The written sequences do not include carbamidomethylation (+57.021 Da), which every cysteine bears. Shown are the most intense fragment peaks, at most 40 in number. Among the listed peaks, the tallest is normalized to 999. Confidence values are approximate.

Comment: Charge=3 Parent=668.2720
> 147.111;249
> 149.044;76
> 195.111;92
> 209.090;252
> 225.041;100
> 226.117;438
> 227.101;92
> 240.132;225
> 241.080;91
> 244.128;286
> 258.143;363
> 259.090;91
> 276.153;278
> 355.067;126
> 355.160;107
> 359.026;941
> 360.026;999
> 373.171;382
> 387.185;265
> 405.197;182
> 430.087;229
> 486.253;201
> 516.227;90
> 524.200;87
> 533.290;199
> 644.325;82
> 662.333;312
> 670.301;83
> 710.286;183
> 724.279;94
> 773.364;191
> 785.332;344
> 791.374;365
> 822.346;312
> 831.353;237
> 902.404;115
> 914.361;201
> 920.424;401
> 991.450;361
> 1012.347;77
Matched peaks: 147.111 = y1 +K, 276.153 = y2 +E, 405.197 = y3 +E, 533.290 = y4 +K, 662.333 = y5 +E, 791.374 = y6 +E, 920.424 = y7 +E, 991.450 = y8 +A, 244.128 = b2 +DK, 373.171 = b3 +E, 486.253 = b4 +I, 1012.347 = b8, 258.143 = y2-H2O, 387.185 = y3-H2O, 644.325 = y5-H2O, 773.364 = y6-H2O, 902.404 = y7-H2O, 710.286 = y12-H3PO4^2+, 831.353 = y14-H3PO4^2+, 226.117 = b2-H2O, 227.101 = b2-NH3, 355.160 = b3-H2O, 670.301 = b6-H3PO4, 785.332 = b7-H3PO4, 914.361 = b8-H3PO4, 241.080 = internal EE-H2O, 259.090 = internal EE, 516.227 = internal EEEK
What it could be: {"DKEIS[Phospho]DDEAEEEKEEK": "99%"}
Formula: C77H124N19O41P
Monoisotopic mass: 2001.7940 Da
Mass error: +0.1 ppm
Intensity explained: 64%
Precursor neutral mass: 2001.794 Da
Order not shown by the fragments: D1-K2, S5-E8

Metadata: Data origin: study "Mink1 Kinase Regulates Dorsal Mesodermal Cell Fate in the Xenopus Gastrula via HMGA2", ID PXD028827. The sample was prepared from Xenopus tropicalis. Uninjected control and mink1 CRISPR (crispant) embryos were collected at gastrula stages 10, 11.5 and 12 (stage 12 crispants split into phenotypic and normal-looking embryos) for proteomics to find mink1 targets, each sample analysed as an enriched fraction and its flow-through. Sample details: material: whole embryo lysate, soluble fraction; genotype: wild type; treatment: uninjected control; time: stage 12. Instrument | LTQ Orbitrap Elite.